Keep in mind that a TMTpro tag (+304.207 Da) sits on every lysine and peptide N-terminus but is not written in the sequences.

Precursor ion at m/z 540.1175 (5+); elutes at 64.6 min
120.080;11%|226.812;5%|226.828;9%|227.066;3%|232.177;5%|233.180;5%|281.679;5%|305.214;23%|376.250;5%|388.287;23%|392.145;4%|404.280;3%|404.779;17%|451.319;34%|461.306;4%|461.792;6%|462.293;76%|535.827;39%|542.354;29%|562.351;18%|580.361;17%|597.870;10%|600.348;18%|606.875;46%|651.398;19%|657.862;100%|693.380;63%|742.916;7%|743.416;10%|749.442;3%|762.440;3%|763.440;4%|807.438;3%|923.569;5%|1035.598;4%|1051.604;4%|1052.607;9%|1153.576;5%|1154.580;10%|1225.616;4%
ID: AKDFEDAVEKAEK [99%]
Formula: C96[13C]28H202N20[15N]8O36
Calculated mass: 2695.5539 Da
Mass error: -1.0 ppm
Peak assignments:
b6(2+)	657.862
b3(2+)	462.293
b7(2+)	693.380
y5(2+)	606.875
b4(2+)	535.827
y1	451.319
y4(2+)	542.354
cleaved tag	305.214
y3	651.398
y2-H2O	562.351
b5(2+)	600.348
y2	580.361
b2(2+)	404.779
imm(F)	120.080
y5-H2O(2+)	597.870
b8(2+) 13C	743.416
b8(2+)	742.916
y2-H2O(2+)	281.679
b1	376.250
internal DFE	392.145
y8(2+)	749.442
b9(2+)	807.438

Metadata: Protease for the digest: trypsin. The experiment used Orbitrap Fusion Lumos as its mass spectrometer.